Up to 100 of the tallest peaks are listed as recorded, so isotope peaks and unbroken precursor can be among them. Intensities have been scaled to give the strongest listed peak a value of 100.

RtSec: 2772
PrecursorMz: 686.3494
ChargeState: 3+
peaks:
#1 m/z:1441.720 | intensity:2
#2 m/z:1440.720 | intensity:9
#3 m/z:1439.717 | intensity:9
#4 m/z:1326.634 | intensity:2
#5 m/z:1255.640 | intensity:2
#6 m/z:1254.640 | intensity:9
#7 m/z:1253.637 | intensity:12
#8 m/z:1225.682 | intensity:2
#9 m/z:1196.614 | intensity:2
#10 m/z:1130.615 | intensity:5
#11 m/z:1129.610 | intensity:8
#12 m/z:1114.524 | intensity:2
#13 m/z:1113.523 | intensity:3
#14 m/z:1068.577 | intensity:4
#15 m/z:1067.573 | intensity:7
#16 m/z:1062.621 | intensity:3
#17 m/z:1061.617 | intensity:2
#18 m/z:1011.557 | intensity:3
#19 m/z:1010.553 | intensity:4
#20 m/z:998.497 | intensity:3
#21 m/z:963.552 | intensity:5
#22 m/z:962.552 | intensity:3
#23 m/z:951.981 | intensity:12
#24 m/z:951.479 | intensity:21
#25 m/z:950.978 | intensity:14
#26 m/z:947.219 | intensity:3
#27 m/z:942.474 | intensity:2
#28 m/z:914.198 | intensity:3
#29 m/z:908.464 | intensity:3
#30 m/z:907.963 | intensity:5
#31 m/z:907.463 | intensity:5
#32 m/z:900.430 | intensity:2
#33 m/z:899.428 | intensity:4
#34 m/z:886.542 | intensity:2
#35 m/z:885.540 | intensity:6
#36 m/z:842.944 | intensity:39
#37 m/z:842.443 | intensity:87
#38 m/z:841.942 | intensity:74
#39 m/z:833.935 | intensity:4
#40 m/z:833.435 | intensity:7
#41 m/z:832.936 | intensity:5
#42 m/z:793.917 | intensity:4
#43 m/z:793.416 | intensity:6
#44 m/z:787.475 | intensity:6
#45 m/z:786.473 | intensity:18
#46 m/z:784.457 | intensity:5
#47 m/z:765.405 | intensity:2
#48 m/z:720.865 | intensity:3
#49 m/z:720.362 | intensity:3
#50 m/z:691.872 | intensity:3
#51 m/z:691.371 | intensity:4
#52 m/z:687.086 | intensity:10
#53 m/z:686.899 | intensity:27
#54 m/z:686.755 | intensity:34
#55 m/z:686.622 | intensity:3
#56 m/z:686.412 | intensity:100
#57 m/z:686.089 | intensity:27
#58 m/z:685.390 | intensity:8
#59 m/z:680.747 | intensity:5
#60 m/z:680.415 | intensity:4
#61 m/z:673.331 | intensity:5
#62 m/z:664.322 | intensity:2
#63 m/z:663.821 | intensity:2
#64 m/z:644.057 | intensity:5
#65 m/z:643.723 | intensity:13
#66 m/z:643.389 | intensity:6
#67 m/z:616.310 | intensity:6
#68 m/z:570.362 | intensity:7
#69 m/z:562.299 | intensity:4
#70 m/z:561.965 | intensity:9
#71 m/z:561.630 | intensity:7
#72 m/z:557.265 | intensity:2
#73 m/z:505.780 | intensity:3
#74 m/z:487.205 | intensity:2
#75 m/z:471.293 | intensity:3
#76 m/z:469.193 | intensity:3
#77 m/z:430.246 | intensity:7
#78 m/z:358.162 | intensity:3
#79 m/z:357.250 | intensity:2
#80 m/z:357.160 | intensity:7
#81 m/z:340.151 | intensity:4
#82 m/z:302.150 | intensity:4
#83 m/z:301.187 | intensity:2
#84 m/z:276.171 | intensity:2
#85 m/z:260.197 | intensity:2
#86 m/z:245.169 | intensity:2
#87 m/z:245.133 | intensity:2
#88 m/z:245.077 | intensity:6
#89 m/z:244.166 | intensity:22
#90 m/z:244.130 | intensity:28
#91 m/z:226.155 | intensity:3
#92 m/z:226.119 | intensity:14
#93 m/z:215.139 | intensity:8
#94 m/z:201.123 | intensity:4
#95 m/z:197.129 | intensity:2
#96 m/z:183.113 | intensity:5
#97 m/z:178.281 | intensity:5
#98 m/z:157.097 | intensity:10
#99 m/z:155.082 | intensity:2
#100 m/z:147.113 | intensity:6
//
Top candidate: [+43.0058]-ISMPGFKGEGPEVDVNLPK (90%)
PTMs: carbamylation on the N-terminus | Elemental formula: C91H145N23O29S | Calculated monoisotopic mass: 2056.0299 Da | Precursor error: -1.7 ppm | Bond coverage: 15 of 18 | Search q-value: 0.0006 | Neutral mass: 2056.026 Da | Residues whose order the peaks leave open: G5-F6, P11-E12, V13-D14
Explained peaks: 842.443 = y16^2+ iso1 | 841.942 = y16^2+ | 842.944 = y16^2+ iso2 | 244.130 = b2 | 244.166 = y2 | 951.479 = y18^2+ iso1 | 226.119 = b2-18 | 950.978 = y18^2+ | 1253.637 = y12 | 951.981 = y18^2+ iso2 | 157.097 = b1 | 561.965 = y16^3+ iso1 | 1254.640 = y12 iso1 | 357.160 = b3-18 | 833.435 = y16-17^2+ | 1067.573 = y10 | 561.630 = y16^3+ | 430.246 = int. PGFK | 570.362 = y5 | 616.310 = int. PGFKGE | 147.113 = y1 | 793.416 = y15^2+ | 784.457 = y7 | 907.963 = y17^2+ iso1 | 907.463 = y17^2+ | 832.936 = y16-18^2+ | 793.917 = y15^2+ iso1 | 691.371 = y13^2+ | 562.299 = y16^3+ iso2 | 302.150 = int. PGF | 1010.553 = y9 | 1068.577 = y10 iso1 | 833.935 = y16-17^2+ iso1 | 691.872 = y13^2+ iso1 | 226.155 = y2-18 | 505.780 = y9^2+ | 908.464 = y17^2+ iso2 | 1011.557 = y9 iso1 | 358.162 = b3-18 iso1 | 471.293 = y4 | 1196.614 = y11 | 357.250 = y3 | 155.082 = int. PG | 1255.640 = y12 iso2 | 245.133 = b2 iso1 | 245.169 = y2 iso1 | 942.474 = y18-17^2+ | 276.171 = int. FK

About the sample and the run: The study's record names Homo sapiens and Mus musculus. The digest was prepared with trypsin. Instrument and fragmentation method: Orbitrap Fusion Lumos, HCD.